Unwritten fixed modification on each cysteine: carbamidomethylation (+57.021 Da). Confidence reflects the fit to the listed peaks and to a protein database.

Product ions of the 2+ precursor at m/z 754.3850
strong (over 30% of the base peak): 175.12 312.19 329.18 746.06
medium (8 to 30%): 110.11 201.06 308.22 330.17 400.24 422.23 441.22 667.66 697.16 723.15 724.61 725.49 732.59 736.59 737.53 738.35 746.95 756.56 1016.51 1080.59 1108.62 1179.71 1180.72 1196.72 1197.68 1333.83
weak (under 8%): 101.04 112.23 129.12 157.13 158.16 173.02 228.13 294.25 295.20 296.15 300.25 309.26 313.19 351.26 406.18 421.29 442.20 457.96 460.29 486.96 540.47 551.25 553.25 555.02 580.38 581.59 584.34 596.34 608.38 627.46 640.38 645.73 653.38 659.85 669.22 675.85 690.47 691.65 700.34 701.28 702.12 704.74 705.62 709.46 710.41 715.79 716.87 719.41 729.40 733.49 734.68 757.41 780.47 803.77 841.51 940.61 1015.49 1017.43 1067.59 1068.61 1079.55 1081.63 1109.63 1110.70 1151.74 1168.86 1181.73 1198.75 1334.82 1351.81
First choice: RGDAPAVLTGEEHR 0.99
Elemental formula: C62H102N22O22
Monoisotopic mass: 1506.7539 Da
Mass error: +1.0 ppm
Intensity explained: 37%
Cleavages seen: 10 of 13
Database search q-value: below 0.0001
Source protein: Flavodoxin domain-containing protein (TGME49_249320, A0A125YFL0)
Protein's organism: Toxoplasma gondii
Order not fixed by the main ion series: G2-D3, P5-A6, G10-E11
Annotation:
  175.12 y1
  312.19 y2
  441.22 y3
  627.46 y5
  841.51 y7
  421.29 y7^2
  940.61 y8
  1108.62 y10
  1179.71 y11
  1351.81 y13
  329.18 b3
  400.24 b4
  780.47 b8
  1067.59 b11
  1196.72 b12
  1333.83 b13
  157.13 y1-H2O
  294.25 y2-H2O
  295.20 y2-NH3
  553.25 y4-NH3
  551.25 b6-NH3
  129.12 a1
  667.66 b13^2 or y13-H2O^2
  110.11 imm(H)
  1068.61 b11 iso1
  1109.63 y10 iso1
  1180.72 y11 iso1
  1197.68 b12 iso1
  1334.82 b13 iso1

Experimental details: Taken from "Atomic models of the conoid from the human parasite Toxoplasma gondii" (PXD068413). The sample comes from Toxoplasma gondii. Enzyme used for proteolysis: trypsin. Measured on Orbitrap Eclipse. Fragments were measured at unit resolution, so match them within 0.5 m/z.